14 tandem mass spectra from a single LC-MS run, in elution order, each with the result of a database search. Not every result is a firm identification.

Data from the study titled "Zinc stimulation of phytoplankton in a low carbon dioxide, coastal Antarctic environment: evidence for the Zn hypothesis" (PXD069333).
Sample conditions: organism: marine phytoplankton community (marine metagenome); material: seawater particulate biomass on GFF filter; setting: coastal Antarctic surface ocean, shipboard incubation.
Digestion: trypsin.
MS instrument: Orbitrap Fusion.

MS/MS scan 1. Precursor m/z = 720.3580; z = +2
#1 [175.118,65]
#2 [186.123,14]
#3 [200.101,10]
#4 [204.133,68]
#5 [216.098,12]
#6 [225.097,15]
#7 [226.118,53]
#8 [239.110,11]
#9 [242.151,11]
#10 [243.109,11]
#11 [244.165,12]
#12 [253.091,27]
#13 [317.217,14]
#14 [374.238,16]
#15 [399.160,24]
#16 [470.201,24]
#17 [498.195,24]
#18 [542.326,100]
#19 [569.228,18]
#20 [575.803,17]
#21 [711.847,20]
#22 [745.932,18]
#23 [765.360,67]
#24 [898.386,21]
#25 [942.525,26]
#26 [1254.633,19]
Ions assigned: 186.12 (y2-H2O), 204.13 (y2), 225.10 (internal H[+15.9949]A), 226.12 (internal PAG), 242.15 (internal AGL), 317.22 (y3), 374.24 (y4), 470.20 (a5), 498.20 (b5), 542.33 (y6), 569.23 (b6), 711.85 (prec-NH3++), 898.39 (b9), 942.53 (y10)
Shortlist:
1. GTDH[+15.9949]AASLEPAGLGK: outside chance
Measured neutral mass: 1438.701 Da

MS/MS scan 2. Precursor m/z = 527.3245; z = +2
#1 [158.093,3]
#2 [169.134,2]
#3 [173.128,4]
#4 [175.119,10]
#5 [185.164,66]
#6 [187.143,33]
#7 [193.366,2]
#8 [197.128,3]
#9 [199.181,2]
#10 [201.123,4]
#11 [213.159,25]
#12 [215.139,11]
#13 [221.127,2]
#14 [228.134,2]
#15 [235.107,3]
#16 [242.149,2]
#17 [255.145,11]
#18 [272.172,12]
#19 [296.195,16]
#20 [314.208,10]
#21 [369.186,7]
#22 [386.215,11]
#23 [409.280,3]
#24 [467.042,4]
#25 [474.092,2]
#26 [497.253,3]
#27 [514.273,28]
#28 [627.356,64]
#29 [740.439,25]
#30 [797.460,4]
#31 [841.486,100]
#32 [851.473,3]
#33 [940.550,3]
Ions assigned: 158.09 (y1-NH3), 173.13 (internal VT-CO), 175.12 (y1), 185.16 (a2), 187.14 (internal TI-CO), 197.13 (internal TI-H2O), 201.12 (internal VT), 213.16 (b2), 215.14 (internal TI), 242.15 (internal IQ), 255.15 (y2-NH3), 272.17 (y2), 296.20 (b3-H2O), 314.21 (b3), 369.19 (y3-NH3), 386.22 (y3), 409.28 (b4-H2O), 514.27 (y4), 627.36 (y5), 740.44 (y6), 841.49 (y7), 940.55 (y8)
Shortlist:
1. LVTIIQNPR: favoured
Measured neutral mass: 1052.634 Da

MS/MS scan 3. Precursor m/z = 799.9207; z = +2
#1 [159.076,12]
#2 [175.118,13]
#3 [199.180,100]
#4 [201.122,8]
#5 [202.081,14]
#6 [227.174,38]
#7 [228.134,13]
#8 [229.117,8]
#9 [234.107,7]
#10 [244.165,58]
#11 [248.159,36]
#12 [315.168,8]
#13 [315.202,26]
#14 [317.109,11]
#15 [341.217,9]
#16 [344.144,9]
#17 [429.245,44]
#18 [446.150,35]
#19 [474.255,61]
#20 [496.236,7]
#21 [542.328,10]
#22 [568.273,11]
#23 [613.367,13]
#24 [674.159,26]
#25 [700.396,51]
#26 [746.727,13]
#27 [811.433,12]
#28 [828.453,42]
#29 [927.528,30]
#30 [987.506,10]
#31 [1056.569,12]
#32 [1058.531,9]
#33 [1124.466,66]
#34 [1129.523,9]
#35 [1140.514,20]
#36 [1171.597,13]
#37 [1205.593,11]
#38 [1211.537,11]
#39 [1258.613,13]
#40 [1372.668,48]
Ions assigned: 159.08 (internal SA), 199.18 (a2), 201.12 (internal EV-CO), 202.08 (internal NS), 227.17 (b2), 228.13 (internal IN), 229.12 (internal EV), 244.17 (y2), 315.17 (internal INS), 315.20 (y3), 317.11 (internal NSD), 341.22 (b3), 344.14 (internal DEV), 429.25 (y4), 446.15 (internal NSDE), 542.33 (y5), 613.37 (y6), 700.40 (y7), 811.43 (y8-NH3), 828.45 (y8), 927.53 (y9), 1056.57 (y10), 1171.60 (y11), 1258.61 (y12), 1372.67 (y13)
Shortlist:
1. IINSDEVQSALNAPK: favoured
Measured neutral mass: 1597.827 Da

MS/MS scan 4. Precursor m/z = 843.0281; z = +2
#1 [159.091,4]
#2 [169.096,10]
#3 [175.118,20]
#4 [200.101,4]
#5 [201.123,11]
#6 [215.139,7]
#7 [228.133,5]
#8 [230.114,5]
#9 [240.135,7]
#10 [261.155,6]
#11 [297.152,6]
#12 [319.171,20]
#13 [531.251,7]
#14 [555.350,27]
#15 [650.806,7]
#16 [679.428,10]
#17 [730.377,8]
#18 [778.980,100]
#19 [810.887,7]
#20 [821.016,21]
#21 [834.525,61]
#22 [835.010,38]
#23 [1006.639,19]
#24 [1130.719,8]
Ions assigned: 169.10 (b2), 200.10 (internal AAG), 240.14 (b3), 297.15 (b4), 555.35 (y5), 679.43 (b7), 834.53 (prec-NH3++), 1006.64 (y9), 1130.72 (b11)
Shortlist:
1. PAAGLLRPVVRPPTIK: favoured
Measured neutral mass: 1684.042 Da

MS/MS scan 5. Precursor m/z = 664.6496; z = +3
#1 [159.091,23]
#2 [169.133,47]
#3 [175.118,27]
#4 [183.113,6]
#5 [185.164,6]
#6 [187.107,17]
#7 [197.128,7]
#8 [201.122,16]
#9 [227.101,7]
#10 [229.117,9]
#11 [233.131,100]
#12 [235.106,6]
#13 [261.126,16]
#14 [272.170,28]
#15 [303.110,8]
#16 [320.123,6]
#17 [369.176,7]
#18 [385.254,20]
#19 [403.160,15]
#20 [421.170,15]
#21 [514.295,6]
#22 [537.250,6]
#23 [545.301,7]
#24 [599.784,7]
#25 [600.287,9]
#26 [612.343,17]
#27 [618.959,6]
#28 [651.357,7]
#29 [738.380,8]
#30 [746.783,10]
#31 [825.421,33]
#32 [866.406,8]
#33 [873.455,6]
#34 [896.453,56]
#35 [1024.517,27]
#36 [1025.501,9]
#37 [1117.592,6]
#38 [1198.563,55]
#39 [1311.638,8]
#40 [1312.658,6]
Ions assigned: 175.12 (y1), 197.13 (b2-CH4SO), 233.13 (a2), 261.13 (b2), 272.17 (y2), 303.11 (internal C[+71.0371]Q), 320.12 (internal GDF), 369.18 (b4-CH4SO), 385.25 (y3), 421.17 (internal GDFT), 514.30 (y4), 599.78 (y10++), 600.29 (y10++ 13C), 651.36 (y5), 738.38 (y6), 825.42 (y7), 866.41 (y15++), 896.45 (y8), 1024.52 (y9), 1198.56 (y10), 1311.64 (y11)
Shortlist:
1. M[+15.9949]IGDFTIC[+71.0371]QASSHELPR: probable
Theoretical neutral mass: 1990.9241 Da
Bonds covered: 12 of 16
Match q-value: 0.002
Measured neutral mass: 1990.927 Da

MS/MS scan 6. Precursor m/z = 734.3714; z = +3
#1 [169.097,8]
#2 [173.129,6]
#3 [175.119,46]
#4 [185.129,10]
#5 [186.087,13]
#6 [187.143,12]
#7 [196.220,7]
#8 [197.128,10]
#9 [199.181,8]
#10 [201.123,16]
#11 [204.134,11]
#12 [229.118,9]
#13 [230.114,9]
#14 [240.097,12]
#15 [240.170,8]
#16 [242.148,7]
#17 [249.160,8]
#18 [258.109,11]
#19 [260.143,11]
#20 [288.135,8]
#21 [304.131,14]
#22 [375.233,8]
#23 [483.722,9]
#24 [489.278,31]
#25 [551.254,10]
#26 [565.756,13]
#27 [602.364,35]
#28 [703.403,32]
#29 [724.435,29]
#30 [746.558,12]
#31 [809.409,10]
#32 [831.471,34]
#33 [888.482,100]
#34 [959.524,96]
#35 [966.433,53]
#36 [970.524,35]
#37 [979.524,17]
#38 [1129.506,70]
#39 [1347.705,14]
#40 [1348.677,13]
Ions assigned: 173.13 (internal SI-CO), 175.12 (y1), 185.13 (internal IA), 186.09 (internal AGG), 197.13 (internal PV), 201.12 (internal SI), 229.12 (internal VE), 230.11 (internal GAT), 242.15 (internal IAG), 260.14 (a2), 288.14 (b2), 375.23 (y3), 483.72 (b8++), 489.28 (y4), 602.36 (y5), 703.40 (y6), 831.47 (y8), 888.48 (y9), 959.52 (y10), 966.43 (b8), 1129.51 (b9), 1347.71 (y13-NH3)
Shortlist:
1. LC[+71.0371]ESHPVEYIAGGATLNSIR: favoured
Measured neutral mass: 2200.092 Da

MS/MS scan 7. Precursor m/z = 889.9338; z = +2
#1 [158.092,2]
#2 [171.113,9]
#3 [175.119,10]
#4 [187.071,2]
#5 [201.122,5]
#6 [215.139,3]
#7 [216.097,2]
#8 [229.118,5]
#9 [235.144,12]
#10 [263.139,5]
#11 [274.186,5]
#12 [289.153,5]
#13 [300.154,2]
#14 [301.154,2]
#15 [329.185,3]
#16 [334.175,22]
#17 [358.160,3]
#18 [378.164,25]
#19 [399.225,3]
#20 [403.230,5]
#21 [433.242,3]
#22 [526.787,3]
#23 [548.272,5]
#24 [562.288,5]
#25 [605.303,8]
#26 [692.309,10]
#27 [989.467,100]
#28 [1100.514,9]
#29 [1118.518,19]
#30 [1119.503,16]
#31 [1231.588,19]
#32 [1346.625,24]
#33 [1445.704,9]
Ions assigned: no assignments
Shortlist: unassigned
Measured neutral mass: 1777.853 Da

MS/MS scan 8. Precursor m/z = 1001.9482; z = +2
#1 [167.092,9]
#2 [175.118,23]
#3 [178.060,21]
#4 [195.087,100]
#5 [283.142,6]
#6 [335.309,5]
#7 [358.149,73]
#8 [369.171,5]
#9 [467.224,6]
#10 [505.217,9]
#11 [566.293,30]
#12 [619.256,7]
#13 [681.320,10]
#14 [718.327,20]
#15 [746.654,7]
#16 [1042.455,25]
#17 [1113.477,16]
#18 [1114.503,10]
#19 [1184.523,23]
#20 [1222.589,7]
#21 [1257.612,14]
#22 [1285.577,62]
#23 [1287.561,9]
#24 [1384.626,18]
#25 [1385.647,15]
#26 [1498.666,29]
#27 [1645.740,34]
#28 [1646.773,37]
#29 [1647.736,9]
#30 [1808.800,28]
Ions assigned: 167.09 (a2), 175.12 (y1), 195.09 (b2), 358.15 (b3), 467.22 (y3), 505.22 (b4), 566.29 (y4), 619.26 (b5), 681.32 (y5), 718.33 (b6), 1113.48 (y9), 1184.52 (y10), 1285.58 (y11), 1384.63 (y12), 1498.67 (y13), 1645.74 (y14), 1808.80 (y15)
Shortlist:
1. GHYFNVTAGTME[+14.0157]DVYER: favoured
2. GHYFNVTAGTMED[+14.0157]VYER: outside chance
The peaks do not settle the modification site.
Measured neutral mass: 2001.882 Da

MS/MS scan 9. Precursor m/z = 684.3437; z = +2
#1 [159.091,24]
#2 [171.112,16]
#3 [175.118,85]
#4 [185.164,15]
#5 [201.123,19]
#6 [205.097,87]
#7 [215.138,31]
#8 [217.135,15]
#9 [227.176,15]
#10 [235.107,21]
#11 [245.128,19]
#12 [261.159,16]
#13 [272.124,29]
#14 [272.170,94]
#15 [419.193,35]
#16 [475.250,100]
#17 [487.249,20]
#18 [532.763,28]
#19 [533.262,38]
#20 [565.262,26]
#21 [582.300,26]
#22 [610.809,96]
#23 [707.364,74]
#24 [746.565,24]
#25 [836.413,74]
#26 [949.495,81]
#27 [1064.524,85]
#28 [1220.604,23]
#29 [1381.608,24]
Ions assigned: 175.12 (y1), 205.10 (b2), 272.12 (internal GVD), 419.19 (b4), 475.25 (y7++), 532.76 (y8++), 533.26 (b9++), 565.26 (y4), 582.30 (y9++), 610.81 (y10++), 707.36 (y5), 836.41 (y6), 949.50 (y7), 1064.52 (y8), 1220.60 (y10)
Shortlist:
1. FGVDIEK[+14.0157]MMQR: probable
Theoretical neutral mass: 1366.6737 Da
Bonds covered: 9 of 10
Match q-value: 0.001
Measured neutral mass: 1366.673 Da

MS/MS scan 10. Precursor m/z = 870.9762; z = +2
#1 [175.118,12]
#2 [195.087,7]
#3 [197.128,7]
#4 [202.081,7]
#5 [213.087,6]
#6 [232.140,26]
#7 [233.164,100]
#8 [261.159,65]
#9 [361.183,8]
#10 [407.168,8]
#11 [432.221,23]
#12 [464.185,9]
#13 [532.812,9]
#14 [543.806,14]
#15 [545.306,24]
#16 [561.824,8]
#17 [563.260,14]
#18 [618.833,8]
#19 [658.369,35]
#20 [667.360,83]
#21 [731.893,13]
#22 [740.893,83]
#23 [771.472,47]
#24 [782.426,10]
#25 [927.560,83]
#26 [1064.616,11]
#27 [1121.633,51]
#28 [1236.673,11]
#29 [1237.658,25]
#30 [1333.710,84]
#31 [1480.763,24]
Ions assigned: no assignments
Shortlist: unidentified
Measured neutral mass: 1739.938 Da

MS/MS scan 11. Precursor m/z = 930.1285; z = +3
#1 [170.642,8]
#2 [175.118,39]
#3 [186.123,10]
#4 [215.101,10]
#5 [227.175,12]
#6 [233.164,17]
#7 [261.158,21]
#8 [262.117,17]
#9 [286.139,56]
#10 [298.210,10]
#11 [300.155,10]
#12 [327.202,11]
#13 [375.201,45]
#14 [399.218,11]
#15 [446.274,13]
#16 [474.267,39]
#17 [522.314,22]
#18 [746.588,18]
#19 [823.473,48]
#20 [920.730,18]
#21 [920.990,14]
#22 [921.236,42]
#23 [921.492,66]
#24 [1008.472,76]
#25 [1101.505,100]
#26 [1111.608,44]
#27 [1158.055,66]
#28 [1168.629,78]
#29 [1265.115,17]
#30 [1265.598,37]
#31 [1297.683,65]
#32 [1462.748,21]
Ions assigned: 175.12 (y1), 233.16 (a2), 261.16 (b2), 262.12 (internal FN), 300.16 (internal LGE), 327.20 (internal NVL), 375.20 (b3), 446.27 (a4), 474.27 (b4), 522.31 (y4), 823.47 (y7), 1008.47 (y18++), 1101.51 (y20++), 1158.06 (y21++)
Shortlist:
1. IFNVLGEPVDELGPC[+57.0215]TSDSTLPIHR with a sodium ion in place of a proton (+21.982 Da); the site is not settled: uncertain
Measured neutral mass: 2787.364 Da

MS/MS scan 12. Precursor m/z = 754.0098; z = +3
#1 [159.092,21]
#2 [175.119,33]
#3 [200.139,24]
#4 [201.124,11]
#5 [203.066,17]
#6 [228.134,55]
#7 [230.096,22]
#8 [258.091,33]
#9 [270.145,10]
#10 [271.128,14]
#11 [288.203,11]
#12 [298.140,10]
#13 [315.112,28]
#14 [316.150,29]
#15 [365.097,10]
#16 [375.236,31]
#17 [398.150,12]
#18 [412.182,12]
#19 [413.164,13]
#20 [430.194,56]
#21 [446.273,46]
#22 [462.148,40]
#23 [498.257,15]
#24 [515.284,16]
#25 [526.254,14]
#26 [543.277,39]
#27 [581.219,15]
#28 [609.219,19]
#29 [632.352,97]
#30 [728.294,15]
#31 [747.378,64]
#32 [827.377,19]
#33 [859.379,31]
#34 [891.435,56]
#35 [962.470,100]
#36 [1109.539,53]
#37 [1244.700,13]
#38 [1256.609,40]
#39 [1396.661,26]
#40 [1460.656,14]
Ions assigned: no assignments
Shortlist: no confident match
Measured neutral mass: 2259.008 Da

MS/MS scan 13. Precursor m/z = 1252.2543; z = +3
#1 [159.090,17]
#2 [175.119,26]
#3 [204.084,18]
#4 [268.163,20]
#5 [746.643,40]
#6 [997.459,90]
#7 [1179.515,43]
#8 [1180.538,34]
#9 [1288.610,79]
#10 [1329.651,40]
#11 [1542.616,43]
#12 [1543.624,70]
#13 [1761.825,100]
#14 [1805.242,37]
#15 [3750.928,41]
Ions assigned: 268.16 (internal PLG), 997.46 (y18++), 1179.52 (y10), 1288.61 (b25++), 1329.65 (b13), 1542.62 (y13), 1543.62 (y13 13C), 1761.83 (b17)
Shortlist:
1. AETALRPGYTPGDLGFDPLGLAPEDPAEFAEMQEK, carrying a sodium ion in place of a proton (+21.982 Da) at an undetermined site: uncertain
Measured neutral mass: 3753.741 Da

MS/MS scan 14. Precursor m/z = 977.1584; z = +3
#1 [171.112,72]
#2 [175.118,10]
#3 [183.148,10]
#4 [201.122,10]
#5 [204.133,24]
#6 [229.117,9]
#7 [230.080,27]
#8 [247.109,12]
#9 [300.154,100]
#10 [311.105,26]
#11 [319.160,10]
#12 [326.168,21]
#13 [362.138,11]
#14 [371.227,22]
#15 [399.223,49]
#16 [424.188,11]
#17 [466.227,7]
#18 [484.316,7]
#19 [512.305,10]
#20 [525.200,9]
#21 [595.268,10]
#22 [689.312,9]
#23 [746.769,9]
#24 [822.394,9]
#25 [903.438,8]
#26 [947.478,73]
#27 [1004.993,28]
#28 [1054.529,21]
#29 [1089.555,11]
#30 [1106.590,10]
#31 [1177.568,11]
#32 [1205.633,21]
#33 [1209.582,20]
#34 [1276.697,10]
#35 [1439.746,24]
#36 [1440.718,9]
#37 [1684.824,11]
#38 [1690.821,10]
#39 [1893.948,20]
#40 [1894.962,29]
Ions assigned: no assignments
Shortlist: no peptide assigned
Measured neutral mass: 2928.453 Da